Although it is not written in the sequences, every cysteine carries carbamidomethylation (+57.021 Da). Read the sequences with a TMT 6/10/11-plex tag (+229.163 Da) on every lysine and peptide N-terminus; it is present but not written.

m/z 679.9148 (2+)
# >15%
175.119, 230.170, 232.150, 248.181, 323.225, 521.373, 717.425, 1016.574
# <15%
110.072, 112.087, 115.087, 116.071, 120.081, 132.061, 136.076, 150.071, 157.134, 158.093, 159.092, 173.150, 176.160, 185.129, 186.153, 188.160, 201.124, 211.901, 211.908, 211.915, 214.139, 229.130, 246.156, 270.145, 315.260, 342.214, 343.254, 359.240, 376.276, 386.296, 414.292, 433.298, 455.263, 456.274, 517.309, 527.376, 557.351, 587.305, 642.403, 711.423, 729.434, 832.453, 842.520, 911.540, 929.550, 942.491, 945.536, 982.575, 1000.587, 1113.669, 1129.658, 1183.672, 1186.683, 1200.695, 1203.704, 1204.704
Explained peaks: immonium R-NH3 = 112.087 | y1-NH3 = 158.093 | y1 = 175.119 | y2-NH3 = 229.130 | whole tag = 230.170 | y2 = 246.156 | a1 = 315.260 | y3-NH3 = 342.214 | b1 = 343.254 | y3 = 359.240 | a2 = 386.296 | b2 = 414.292 | y5 = 517.309 | b3 = 527.376 | b4 = 642.403 | b5-H2O = 711.423 | y7 = 717.425 | b5 = 729.434 | y8 = 832.453 | b6 = 842.520 | b7-H2O = 911.540 | b7 = 929.550 | y9 = 945.536 | b8-H2O = 982.575 | b8 = 1000.587 | y10 = 1016.574 | b9 = 1113.669
Suggested sequence: IAIDSLSALAR (prob. 99%)
Mods: only the fixed ones; Molecular formula: C57[13C]4H108N15[15N]O18; Theoretical neutral mass: 1357.8132 Da; Precursor error: +1.4 ppm; Explained intensity: 39%; Bonds covered: 10 of 10; Taxon: Synechococcus elongatus

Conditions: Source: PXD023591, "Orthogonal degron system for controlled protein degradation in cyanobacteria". The biological material was derived from Synechococcus elongatus PCC 7942 = FACHB-805. The sample: strain: PCC 7942; method: TMT labelling, nanoLC-MS/MS Q Exactive HF-X, HCD DDA; mixed conditions: uninduced, 2 h induced, 4 h induced degron system (3 replicates each). For digestion, trypsin was used.